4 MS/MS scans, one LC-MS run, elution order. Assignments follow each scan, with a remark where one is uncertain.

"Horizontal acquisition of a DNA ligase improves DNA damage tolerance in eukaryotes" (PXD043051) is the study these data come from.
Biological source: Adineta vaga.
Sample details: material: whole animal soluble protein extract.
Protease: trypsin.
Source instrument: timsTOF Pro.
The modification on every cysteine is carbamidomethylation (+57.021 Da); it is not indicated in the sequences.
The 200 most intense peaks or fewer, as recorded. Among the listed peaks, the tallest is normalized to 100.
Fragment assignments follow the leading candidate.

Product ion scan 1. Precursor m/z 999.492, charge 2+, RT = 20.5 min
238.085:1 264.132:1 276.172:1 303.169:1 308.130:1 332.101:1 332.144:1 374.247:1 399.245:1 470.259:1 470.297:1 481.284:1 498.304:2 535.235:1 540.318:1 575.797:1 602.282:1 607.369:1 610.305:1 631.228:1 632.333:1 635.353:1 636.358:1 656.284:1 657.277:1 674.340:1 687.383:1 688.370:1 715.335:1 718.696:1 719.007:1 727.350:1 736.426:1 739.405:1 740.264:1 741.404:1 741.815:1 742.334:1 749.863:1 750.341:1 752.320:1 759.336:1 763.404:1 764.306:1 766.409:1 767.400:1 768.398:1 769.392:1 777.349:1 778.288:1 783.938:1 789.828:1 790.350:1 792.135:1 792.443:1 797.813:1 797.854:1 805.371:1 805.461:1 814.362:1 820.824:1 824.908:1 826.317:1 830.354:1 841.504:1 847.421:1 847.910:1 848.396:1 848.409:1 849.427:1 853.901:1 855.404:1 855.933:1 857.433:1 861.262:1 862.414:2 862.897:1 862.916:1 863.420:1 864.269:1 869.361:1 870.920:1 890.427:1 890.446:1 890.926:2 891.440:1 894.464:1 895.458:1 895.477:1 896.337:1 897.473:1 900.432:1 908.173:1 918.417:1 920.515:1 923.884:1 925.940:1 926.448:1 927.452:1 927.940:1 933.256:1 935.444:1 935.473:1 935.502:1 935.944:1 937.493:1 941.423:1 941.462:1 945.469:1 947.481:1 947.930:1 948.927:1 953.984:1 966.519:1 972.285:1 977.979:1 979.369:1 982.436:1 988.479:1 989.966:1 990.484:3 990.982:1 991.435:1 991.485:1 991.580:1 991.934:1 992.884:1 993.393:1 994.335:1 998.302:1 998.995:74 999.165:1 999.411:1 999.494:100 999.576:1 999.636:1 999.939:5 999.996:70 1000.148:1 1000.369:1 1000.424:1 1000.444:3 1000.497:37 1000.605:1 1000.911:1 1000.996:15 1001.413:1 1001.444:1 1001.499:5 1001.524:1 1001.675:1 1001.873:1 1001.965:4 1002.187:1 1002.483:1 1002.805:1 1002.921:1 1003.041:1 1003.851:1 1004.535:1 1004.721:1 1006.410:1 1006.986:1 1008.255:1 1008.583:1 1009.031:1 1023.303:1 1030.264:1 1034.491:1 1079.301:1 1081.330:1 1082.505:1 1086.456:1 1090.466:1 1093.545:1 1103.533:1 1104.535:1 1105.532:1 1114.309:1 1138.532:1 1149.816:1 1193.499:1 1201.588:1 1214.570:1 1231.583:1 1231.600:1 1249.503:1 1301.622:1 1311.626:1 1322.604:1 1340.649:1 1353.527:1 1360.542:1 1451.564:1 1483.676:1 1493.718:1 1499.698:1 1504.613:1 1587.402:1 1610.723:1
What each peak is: 481.284: b4-NH3 | 498.304: b4 | 575.797: b10^2 | 607.369: a5 | 635.353: b5 | 636.358: b5 M+1 | 687.383: y7 | 750.341: y14^2 | 766.409: b6 | 805.371: b14^2 | 847.421: y8 | 847.910: y16-NH3^2 | 848.409: y16-NH3^2 M+1 | 890.427: b16^2 | 890.926: b16^2 M+1 | 894.464: b7 | 925.940: b17^2 | 926.448: b17^2 M+1 | 947.481: b8-H2O | 990.484: precursor-NH3^2 | 990.982: precursor-NH3^2 M+1 | 991.485: precursor-NH3^2 M+2 | 998.995: precursor^2 | 999.494: precursor^2 M+1 | 1004.535: b9-H2O | 1103.533: y11 | 1104.535: y11 M+1 | 1105.532: y11 M+2 | 1214.570: y12-NH3 | 1231.600: y12 | 1499.698: y14
Best hit: REIVHMQAGQCGNQIGAK via the M+1 peak
Chance of being right: 70%
Next best: something else (prob. 30%)

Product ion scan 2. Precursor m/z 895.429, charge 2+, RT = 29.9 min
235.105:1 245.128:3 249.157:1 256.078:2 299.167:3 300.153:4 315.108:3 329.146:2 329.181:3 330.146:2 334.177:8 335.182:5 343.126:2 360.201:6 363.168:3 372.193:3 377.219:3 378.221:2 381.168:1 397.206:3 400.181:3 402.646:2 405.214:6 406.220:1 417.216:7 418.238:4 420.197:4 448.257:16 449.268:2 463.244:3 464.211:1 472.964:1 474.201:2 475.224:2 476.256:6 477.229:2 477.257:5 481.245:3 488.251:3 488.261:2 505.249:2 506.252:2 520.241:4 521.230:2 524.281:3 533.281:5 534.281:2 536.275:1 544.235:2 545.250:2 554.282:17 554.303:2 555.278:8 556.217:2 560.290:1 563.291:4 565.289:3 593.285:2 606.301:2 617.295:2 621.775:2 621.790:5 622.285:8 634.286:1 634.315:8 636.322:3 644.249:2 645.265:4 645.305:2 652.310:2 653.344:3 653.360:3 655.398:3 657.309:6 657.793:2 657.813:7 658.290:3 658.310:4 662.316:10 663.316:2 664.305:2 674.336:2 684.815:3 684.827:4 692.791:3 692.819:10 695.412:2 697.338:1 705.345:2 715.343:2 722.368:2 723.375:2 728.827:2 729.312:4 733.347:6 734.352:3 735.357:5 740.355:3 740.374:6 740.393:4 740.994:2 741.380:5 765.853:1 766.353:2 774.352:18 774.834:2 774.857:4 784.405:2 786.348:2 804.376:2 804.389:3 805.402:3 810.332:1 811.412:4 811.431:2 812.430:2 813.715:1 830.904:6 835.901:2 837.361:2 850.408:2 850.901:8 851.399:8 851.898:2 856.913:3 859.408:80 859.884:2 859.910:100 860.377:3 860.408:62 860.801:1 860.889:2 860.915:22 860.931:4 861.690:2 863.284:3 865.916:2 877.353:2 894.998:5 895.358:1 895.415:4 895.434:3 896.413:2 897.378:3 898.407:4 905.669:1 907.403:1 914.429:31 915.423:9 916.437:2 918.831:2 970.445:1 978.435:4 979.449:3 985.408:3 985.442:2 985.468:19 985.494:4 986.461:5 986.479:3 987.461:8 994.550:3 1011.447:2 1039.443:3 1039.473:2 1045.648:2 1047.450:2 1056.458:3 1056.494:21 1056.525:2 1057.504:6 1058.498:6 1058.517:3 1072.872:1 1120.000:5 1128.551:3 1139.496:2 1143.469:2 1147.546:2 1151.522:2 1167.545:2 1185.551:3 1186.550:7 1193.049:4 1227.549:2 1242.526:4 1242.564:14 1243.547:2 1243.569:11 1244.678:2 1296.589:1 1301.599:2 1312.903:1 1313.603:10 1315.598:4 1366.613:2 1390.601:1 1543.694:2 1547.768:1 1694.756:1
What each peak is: 329.146: int(AAGE) | 334.177: b3 | 360.201: y3 | 363.168: int(YAAG) | 377.219: a4 | 405.214: b4 | 406.220: b4 M+1 | 417.216: y4 | 448.257: a5 | 476.256: b5 | 520.241: y10-NH3^2 | 533.281: b6 | 534.281: b6 M+1 | 554.282: y5 | 555.278: y11-H2O^2 | 657.309: y13^2 | 657.813: y13^2 M+1 | 658.310: y13^2 M+2 | 662.316: b7 | 663.316: b7 M+1 | 692.819: y14^2 | 715.343: b15^2 | 733.347: b8 | 734.352: b8 M+1 | 804.389: b9 | 985.468: y9 | 986.479: y9 M+1 | 1039.473: y10-NH3 | 1056.494: y10 | 1057.504: y10 M+1 | 1058.498: y10 M+2 | 1058.517: y10 M+2 | 1296.589: y13-NH3 | 1313.603: y13 | 1366.613: y14-H2O
Best hit: GLYAAGEAACASIHGANR via the M+1 peak
Chance of being right: 98%
Modified residues: only the fixed ones | Molecular formula: C74H117N25O25S | Monoisotopic mass: 1787.8373 Da | Order not fixed by the main ion series: G1-Y3, C10-I13, A16-R18

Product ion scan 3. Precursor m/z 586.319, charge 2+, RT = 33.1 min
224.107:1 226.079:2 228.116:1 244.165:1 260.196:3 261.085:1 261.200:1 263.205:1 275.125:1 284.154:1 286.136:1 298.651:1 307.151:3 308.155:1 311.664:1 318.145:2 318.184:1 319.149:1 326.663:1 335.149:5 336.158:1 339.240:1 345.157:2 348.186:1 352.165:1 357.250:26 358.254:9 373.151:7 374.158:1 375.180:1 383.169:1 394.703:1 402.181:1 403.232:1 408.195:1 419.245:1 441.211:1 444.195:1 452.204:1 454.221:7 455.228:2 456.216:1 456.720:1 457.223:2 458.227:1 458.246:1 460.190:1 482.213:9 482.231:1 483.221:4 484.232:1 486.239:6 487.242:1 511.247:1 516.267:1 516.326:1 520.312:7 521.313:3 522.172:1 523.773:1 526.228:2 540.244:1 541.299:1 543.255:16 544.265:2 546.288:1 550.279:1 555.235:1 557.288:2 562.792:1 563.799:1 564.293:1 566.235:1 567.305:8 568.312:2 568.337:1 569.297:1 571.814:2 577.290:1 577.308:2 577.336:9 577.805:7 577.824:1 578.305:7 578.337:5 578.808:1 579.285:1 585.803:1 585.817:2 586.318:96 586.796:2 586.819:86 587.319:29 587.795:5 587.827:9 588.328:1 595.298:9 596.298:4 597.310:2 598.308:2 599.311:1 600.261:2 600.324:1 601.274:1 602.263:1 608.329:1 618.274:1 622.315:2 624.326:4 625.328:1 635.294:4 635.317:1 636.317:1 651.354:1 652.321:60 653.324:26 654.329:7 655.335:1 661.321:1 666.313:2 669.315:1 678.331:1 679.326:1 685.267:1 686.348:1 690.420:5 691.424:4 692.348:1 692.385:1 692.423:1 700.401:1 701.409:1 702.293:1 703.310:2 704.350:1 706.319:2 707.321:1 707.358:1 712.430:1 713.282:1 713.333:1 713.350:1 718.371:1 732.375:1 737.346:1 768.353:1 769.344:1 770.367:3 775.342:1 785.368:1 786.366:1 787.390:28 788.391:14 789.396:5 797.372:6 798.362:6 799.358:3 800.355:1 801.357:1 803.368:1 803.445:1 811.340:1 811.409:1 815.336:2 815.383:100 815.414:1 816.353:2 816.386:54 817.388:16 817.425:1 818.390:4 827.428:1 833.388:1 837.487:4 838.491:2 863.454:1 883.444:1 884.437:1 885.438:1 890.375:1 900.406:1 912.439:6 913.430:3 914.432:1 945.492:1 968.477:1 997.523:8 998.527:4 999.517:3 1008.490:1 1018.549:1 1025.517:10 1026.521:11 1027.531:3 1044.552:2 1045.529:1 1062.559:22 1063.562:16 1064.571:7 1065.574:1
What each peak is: 260.196: y2 | 261.200: y2 M+1 | 307.151: a3 | 308.155: a3 M+1 | 318.145: int(GYP) | 318.184: int(FIG) | 326.663: b6^2 | 335.149: b3 | 339.240: y3-H2O | 345.157: int(S(-h2o)QF) | 357.250: y3 | 358.254: y3 M+1 | 408.195: b7^2 | 419.245: y7^2 | 454.221: a4 | 455.228: a4 M+1 | 456.720: b8^2 | 482.213: b4 | 520.312: y4 | 521.313: y4 M+1 | 567.305: a5 | 568.312: a5 M+1 | 577.290: b5-H2O | 577.308: precursor-H2O^2 | 577.336: y5 | 577.805: precursor-NH3^2 | 578.305: precursor-NH3^2 M+1 | 578.808: precursor-NH3^2 M+2 | 586.318: precursor^2 | 586.819: precursor^2 M+1 | 587.319: precursor^2 M+2 | 595.298: b5 | 596.298: b5 M+1 | 624.326: a6 | 625.328: a6 M+1 | 635.294: b6-NH3 | 652.321: b6 | 653.324: b6 M+1 | 654.329: b6 M+2 | 655.335: b6 M+3 | 690.420: y6 | 691.424: y6 M+1 | 692.423: y6 M+2 | 787.390: a7 | 788.391: a7 M+1 | 789.396: a7 M+2 | 797.372: b7-H2O | 798.362: b7-NH3 | 815.383: b7 | 816.386: b7 M+1 | 817.388: b7 M+2 | 818.390: b7 M+3 | 837.487: y7 | 838.491: y7 M+1 | 884.437: a8 | 885.438: a8 M+1 | 912.439: b8 | 997.523: a9 | 998.527: a9 M+1 | 1008.490: b9-NH3 | 1025.517: b9 | 1026.521: b9 M+1 | 1027.531: b9 M+2
Best hit: HS(-h2o)QFIGYPIK
Chance of being right: 85%
Next best: something else (prob. 15%)
Modified residues: dehydration on S2 | Molecular formula: C57H82N14O13 | Monoisotopic mass: 1170.6186 Da | Order not fixed by the main ion series: H1-Q3

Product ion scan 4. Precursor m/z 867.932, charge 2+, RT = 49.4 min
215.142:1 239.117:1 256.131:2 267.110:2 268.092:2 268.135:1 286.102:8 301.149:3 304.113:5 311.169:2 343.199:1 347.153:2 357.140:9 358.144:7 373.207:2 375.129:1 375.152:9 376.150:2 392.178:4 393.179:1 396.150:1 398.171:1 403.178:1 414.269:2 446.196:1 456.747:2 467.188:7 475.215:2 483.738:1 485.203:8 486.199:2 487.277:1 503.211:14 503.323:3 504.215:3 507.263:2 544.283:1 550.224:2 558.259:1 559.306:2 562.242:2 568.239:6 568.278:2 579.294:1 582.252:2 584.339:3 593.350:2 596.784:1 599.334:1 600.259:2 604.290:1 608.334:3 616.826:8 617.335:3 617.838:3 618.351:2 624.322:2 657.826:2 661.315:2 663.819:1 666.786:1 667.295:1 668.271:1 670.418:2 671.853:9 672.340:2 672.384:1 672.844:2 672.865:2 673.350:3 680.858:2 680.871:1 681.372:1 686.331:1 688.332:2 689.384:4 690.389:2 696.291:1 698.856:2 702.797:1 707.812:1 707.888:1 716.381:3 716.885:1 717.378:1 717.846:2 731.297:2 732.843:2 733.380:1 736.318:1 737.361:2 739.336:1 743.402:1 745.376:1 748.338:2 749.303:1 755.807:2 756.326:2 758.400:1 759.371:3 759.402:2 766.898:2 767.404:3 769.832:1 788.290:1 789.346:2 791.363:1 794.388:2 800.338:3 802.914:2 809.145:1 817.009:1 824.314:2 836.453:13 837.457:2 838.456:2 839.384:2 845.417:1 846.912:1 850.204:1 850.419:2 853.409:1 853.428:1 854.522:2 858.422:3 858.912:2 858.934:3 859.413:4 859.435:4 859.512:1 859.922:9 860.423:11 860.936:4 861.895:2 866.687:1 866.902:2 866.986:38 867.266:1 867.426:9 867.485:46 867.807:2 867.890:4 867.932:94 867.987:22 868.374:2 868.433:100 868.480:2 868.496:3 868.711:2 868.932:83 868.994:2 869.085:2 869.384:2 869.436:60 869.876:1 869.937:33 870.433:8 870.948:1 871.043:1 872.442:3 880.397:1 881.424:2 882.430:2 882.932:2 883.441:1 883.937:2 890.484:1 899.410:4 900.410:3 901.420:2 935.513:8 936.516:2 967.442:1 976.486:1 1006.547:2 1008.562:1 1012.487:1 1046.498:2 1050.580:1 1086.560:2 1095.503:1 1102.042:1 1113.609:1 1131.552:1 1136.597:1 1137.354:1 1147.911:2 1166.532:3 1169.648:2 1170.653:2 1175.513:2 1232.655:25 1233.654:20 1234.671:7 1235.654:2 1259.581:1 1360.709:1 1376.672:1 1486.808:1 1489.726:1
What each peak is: 286.102: b3-H2O | 301.149: int(TAQ) | 304.113: b3 | 357.140: b4-H2O | 375.152: b4 | 475.215: a5 | 485.203: b5-H2O | 503.211: b5 | 503.323: y4 | 504.215: b5 M+1 | 559.306: y10-H2O^2 | 582.252: b6-H2O | 600.259: b6 | 616.826: y11^2 | 618.351: y5 | 671.853: y12-H2O^2 | 672.340: y12-NH3^2 | 672.844: y12-NH3^2 M+1 | 673.350: y12-NH3^2 M+2 | 680.858: y12^2 | 689.384: y6 | 690.389: y6 M+1 | 716.381: y13^2 | 716.885: y13^2 M+1 | 758.400: y14-NH3^2 | 766.898: y14^2 | 767.404: y14^2 M+1 | 800.338: b8 | 836.453: y7 | 837.457: y7 M+1 | 838.456: y7 M+2 | 858.934: precursor-H2O^2 | 859.413: precursor-NH3^2 | 859.435: precursor-H2O^2 M+1 | 867.932: precursor^2 | 868.433: precursor^2 M+1 | 899.410: b9 | 900.410: b9 M+1 | 901.420: b9 M+2 | 935.513: y8 | 936.516: y8 M+1 | 1006.547: y9 | 1046.498: b10 | 1232.655: y11 | 1233.654: y11 M+1 | 1360.709: y12
Best hit: DSTAQPEAVFADEVKK
Chance of being right: 99%
Modified residues: none | Molecular formula: C75H119N19O28 | Monoisotopic mass: 1733.8472 Da | Cleavage: one end was not made by the enzyme | Order not fixed by the main ion series: D1-S2, E13-K16